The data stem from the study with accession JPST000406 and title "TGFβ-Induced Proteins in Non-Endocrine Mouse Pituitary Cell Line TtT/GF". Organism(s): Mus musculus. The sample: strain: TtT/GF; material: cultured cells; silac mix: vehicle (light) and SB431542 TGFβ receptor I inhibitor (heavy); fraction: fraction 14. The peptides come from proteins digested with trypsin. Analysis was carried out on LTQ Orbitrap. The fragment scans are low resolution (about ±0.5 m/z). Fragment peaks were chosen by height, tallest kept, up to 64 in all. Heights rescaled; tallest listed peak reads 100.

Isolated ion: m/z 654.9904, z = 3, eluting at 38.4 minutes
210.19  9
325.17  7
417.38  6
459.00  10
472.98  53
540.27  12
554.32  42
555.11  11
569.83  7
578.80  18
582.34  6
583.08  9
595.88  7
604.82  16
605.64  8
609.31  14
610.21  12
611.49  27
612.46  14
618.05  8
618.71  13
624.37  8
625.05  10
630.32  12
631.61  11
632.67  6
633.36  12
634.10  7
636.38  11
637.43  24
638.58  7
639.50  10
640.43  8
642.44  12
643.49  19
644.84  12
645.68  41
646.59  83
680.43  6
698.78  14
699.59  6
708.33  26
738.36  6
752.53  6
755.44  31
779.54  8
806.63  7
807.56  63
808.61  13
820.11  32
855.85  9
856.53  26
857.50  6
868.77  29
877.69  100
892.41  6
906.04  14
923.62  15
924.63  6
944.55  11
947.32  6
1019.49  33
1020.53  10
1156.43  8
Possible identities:
* R[Label:13C(6)]GQTC[Carbamidomethyl]VVHYTGMLEDGK[Label:13C(6)] (0.99)
Modifications: a heavy SILAC label on R1, carbamidomethylation on C5 and a heavy SILAC label on K17
Formula: C69[13C]12H131N25O27S2
Intensity explained: 54%
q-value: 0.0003
From protein: Peptidyl-prolyl cis-trans isomerase FKBP1A (Fkbp1a, P26883)
Organism: Mus musculus
Neutral mass: 1961.949 Da
Order taken from the database: R1-G2, Q3-C5, L13-E14
Fragment matches:
- y2, 210.19
- y3, 325.17
- b8++, 472.98
- b9++, 554.32
- y10-H2O++, 569.83
- y10++, 578.80
- y15+++, 582.34
- b10-H2O++, 595.88
- b10++, 604.82
- b5, 609.31
- b11-H2O++, 624.37
- b11++, 633.36
- b12++, 698.78
- b6, 708.33
- y7-NH3, 738.36
- y7, 755.44
- a7, 779.54
- b7, 807.56
- b14++, 820.11
- y8, 856.53
- y8 13C, 857.50
- b15++, 877.69
- b16++, 906.04
- b8, 944.55
- y9, 1019.49
- y9 13C, 1020.53
- y10, 1156.43